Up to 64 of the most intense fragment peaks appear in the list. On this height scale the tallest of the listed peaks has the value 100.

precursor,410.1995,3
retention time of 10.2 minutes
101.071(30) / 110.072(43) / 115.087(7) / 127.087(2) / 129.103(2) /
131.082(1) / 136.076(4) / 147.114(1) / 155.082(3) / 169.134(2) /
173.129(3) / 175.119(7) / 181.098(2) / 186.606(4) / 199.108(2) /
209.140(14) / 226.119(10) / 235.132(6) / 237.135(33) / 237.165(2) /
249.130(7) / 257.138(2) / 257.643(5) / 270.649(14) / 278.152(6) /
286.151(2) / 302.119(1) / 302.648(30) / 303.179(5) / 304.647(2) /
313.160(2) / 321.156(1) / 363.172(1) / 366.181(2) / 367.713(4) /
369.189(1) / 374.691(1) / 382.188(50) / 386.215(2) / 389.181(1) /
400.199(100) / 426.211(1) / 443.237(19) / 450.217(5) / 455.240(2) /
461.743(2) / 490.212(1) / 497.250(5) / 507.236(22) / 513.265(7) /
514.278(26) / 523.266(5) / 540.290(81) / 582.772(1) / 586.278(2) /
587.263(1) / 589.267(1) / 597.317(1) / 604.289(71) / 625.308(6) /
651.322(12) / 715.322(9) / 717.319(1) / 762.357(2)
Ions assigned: 175.119 -> y1 +R, 303.179 -> y2 +Q, 450.217 -> y3 +M(+15.99), 507.236 -> y4 +G, 604.289 -> y5 +P, 302.648 -> y5++, 237.135 -> b2 +HV, 400.199 -> b3 +Y, 497.250 -> b4 +P, 249.130 -> b4++, 625.308 -> b5 +Q, 313.160 -> b5++, 286.151 -> y2-NH3, 386.215 -> y3-CH4SO, 443.237 -> y4-CH4SO, 490.212 -> y4-NH3, 540.290 -> y5-CH4SO, 587.263 -> y5-NH3, 270.649 -> y5-CH4SO++, 715.322 -> y6-NH3, 382.188 -> b3-H2O, 304.647 -> b5-NH3++, 762.357 -> b7-NH3, 209.140 -> a2, 597.317 -> a5, 127.087 -> PG-CO internal, 155.082 -> PG internal, 226.119 -> PQ internal, 302.119 -> PGM(+15.99) internal, 389.181 -> YPQ internal, 101.071 -> imm(Q), 110.072 -> imm(H), 136.076 -> imm(Y)
Sequence: HVYPQPGM(+15.99)QR (90%)
Mods: oxidation on M8
Chemical formula: C53H81N17O15S
Calculated mass: 1227.5819 Da
Precursor mass error: -4.2 ppm
Share of listed intensity explained: 84%
Cleavages seen: 8 of 9
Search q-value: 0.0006
Protein's organism: Homo sapiens
Neutral mass: 1227.577 Da
Specificity: one end was not made by the enzyme

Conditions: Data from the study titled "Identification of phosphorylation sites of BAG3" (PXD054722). Organism: Homo sapiens. Conditions of this sample: strain: HEK293; material: cells; genotype: BAG3-FLAG + CaMKIIδ(D-S)-Myc overexpression; extract: anti-FLAG immunoprecipitate, BAG3 gel band, trypsin digest. For digestion, trypsin was used. The instrument in this experiment was Q Exactive; ions were fragmented by HCD.